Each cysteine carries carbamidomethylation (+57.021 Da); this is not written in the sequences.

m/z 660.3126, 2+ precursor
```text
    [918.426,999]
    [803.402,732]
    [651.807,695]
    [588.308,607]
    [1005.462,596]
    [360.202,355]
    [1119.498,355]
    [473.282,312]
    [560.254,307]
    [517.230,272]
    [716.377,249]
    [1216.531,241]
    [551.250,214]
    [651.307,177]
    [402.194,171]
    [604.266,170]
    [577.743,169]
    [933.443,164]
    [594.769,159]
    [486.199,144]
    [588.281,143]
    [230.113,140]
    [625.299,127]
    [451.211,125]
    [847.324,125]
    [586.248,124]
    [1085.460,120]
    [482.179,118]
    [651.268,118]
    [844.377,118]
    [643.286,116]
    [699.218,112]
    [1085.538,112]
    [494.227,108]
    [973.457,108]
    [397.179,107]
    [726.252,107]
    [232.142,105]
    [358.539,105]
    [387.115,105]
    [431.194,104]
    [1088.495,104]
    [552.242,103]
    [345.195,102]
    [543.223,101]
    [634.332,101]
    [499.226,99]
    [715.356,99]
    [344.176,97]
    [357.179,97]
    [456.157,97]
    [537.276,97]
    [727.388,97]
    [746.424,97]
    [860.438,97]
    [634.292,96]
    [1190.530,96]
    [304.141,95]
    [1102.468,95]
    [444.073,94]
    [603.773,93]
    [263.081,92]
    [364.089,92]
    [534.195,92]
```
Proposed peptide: LSNSDSQDIQGR
ID confidence: firm
Formula: C51H86N18O23 | Precursor mass error: -0.5 ppm | Share of listed intensity explained: 61% | Order taken from the database: G11-R12
Ion assignments:
m/z 232.14: y2+
m/z 360.20: y3+
m/z 473.28: y4+
m/z 588.31: y5+
m/z 716.38: y6+
m/z 803.40: y7+
m/z 918.43: y8+
m/z 1005.46: y9+
m/z 1119.50: y10+
m/z 560.25: y10++
m/z 603.77: y11++
m/z 402.19: b4+
m/z 517.23: b5+
m/z 604.27: b6+
m/z 1088.50: b10+
m/z 451.21: y8-NH3++
m/z 494.23: y9-H2O++
m/z 1102.47: y10-NH3+
m/z 551.25: y10-H2O++
m/z 594.77: y11-H2O++
m/z 586.25: b6-H2O+
m/z 651.31: parent-H2O++
m/z 651.81: parent-NH3++
m/z 357.18: internal QDI

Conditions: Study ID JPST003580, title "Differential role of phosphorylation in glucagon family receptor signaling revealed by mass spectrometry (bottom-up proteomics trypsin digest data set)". Source organism: Homo sapiens. The sample: strain: FreeStyle 293-F; material: cells; treatment: glucagon (1-29); dose: 1 µM; time: 10 min. Protease used: trypsin.